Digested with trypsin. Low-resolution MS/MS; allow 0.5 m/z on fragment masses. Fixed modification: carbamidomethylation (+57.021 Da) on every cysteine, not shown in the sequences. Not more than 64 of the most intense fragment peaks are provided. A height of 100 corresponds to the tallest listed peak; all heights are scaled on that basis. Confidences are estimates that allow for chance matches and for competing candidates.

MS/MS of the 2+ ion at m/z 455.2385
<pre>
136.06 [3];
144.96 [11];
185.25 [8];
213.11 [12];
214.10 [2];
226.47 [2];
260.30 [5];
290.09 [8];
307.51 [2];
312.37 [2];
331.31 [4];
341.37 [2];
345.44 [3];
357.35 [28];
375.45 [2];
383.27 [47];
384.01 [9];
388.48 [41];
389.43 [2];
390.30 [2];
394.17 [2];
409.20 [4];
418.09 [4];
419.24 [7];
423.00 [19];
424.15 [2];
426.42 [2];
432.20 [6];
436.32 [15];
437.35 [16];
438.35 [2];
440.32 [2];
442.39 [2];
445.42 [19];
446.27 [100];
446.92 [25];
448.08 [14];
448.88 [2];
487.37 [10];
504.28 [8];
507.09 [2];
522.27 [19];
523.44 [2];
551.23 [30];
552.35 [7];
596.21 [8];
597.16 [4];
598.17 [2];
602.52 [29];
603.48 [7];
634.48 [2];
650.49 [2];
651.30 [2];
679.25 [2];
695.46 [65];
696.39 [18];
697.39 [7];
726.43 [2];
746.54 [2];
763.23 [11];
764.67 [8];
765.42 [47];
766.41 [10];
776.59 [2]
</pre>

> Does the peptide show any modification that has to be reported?
No, nothing to report.

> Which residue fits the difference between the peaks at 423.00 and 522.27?
The observed gap, 99.27, agrees with the residue mass of valine (V), 99.07.

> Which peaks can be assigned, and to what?
immonium Y (136.06) | b2 (144.96) | y2 (260.30) | b3-H2O (290.09) | y3 (331.31) | y7++ (383.27) | y4 (388.48) | y4 iso1 (389.43) | b4 (423.00) | b4 iso1 (424.15) | precursor-H2O++ (446.27) | y5 (487.37) | b5-H2O (504.28) | b5 (522.27) | b5 iso1 (523.44) | y6 (602.52) | y6 iso1 (603.48) | b7 (650.49) | b8 (763.23) | y7 (765.42) | y7 iso1 (766.41)

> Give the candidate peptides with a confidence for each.
#1 GSYDVGALK, 99%

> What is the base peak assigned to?
m/z 446.27: precursor-H2O++, the whole peptide after loss of water.

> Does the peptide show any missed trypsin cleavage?
No.

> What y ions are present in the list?
y2, y3, y4, y5, y6 and y7.

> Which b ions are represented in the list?
b2, b4, b5, b7 and b8.